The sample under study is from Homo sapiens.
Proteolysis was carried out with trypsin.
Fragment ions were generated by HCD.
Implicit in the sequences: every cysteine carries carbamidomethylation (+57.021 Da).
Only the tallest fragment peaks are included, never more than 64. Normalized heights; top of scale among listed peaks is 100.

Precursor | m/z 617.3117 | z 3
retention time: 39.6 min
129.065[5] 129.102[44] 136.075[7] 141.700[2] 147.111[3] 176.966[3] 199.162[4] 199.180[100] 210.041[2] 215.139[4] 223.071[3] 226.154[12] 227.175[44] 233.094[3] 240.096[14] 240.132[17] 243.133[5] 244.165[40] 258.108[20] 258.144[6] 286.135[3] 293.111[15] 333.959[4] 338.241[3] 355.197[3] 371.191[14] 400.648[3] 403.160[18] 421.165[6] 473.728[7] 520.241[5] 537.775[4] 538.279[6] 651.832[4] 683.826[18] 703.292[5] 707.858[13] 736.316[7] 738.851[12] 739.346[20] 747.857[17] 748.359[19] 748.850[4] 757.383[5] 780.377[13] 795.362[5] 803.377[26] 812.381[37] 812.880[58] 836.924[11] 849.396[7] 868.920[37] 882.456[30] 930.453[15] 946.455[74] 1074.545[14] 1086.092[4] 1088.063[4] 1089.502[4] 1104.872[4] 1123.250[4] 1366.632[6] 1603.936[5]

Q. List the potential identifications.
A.
- ILEQYEKPLSEM[+15.9949]EPK | high

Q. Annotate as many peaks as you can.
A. 129.102: y1-H2O, 136.075: imm(Y), 147.111: y1, 199.180: a2, 215.139: LE-CO internal, 226.154: y2-H2O, 227.175: b2, 240.096: EQ-H2O internal, 240.132: EK-H2O internal, 243.133: LE internal, 244.165: y2, 258.108: EQ internal, 258.144: EK internal, 293.111: YE internal, 355.197: y3-H2O, 371.191: LEQ internal, 473.728: y8(2+), 520.241: y4, 537.775: y9(2+), 651.832: y11-CH4SO(2+), 683.826: y11(2+), 703.292: PLSEM[+15.9949]E internal, 736.316: y6, 738.851: y12-H2O(2+), 739.346: y12-NH3(2+), 747.857: y12(2+), 748.359: y12(2+) M+1, 780.377: y13-CH4SO(2+), 795.362: b13-NH3(2+), 803.377: y13-H2O(2+), 812.381: y13(2+), 812.880: y13(2+) M+1, 836.924: y14-CH4SO(2+), 849.396: y7, 868.920: y14(2+), 882.456: y8-CH4SO, 946.455: y8, 1074.545: y9, 1366.632: y11

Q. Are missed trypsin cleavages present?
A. None.